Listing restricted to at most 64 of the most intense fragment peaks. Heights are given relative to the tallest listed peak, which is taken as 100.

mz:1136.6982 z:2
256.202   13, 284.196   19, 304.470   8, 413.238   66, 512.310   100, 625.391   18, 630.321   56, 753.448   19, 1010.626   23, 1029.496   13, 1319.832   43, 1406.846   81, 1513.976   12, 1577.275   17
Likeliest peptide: [Carbamidomethyl]-IIEVLQISPIVPVVVIENIK
Confidence in the match: 0.40
Assignments: 256.202 a2+, 284.196 b2+, 413.238 b3+, 512.310 b4+, 625.391 b5+, 753.448 b6+, 1010.626 y9+, 1319.832 y12+, 1406.846 y13+

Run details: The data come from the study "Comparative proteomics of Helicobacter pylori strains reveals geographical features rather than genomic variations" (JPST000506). Experimental condition: organism: Helicobacter pylori. Protease: trypsin.